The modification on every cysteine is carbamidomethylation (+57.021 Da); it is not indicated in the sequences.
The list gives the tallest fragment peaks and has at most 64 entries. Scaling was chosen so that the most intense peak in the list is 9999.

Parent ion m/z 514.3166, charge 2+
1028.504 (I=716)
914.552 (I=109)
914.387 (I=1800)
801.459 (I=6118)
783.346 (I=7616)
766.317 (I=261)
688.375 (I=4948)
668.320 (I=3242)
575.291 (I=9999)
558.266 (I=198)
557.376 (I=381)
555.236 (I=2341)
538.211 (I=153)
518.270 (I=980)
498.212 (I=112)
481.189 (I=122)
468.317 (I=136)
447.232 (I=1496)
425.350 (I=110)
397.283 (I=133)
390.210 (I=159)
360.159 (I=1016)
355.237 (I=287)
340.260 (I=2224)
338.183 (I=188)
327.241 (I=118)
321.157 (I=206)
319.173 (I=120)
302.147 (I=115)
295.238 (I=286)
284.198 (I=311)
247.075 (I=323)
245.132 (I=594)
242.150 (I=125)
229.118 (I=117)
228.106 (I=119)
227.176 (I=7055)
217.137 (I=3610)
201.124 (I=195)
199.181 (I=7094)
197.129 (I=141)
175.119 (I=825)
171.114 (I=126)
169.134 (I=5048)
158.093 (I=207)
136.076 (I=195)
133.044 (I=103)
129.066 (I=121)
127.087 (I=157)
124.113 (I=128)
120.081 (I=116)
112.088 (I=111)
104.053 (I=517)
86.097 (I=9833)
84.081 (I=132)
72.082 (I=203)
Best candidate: LILIGAGASGR (firm)
Formula: C45H82N14O13 | Calculated monoisotopic mass: 1026.6186 Da | Precursor error: +0.1 ppm | Intensity explained: 63% | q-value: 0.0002 | Protein match: N-acetylmuramic acid 6-phosphate etherase (HWQ14_13295, A0A7H8UGI7) | Protein positions: 67-77 | Order not fixed by the main ion series: S9-G10
Identified fragments: 575.29 is y(7), 86.10 is imm(L/I), 199.18 is a(2), 227.18 is b(2), 801.46 is y(9), 688.38 is y(8), 340.26 is b(3), 447.23 is y(5), 518.27 is y(6), 175.12 is y(1), 284.20 is int LIG, 355.24 is int LIGA, 158.09 is y(1)-NH3, 558.27 is y(7)-NH3, 390.21 is y(4), 397.28 is int ILIG, 171.11 is int IG, 242.15 is int IGA, 129.07 is int GA, 319.17 is y(3), 302.15 is y(3)-NH3, 112.09 is imm(R-NH3), 914.55 is y(10)

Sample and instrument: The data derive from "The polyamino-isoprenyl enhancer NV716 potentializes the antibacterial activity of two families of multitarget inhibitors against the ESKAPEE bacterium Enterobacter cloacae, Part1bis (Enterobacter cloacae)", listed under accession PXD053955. Sample organism: Enterobacter cloacae. Sample details: strain: ATCC 23355; material: cell lysate; extract: streptavidin enrichment of click-labelled proteins. The protease used was trypsin. The instrument was Q Exactive Plus. Where isotope peaks gave a fragment's charge, it was converted to its singly charged m/z.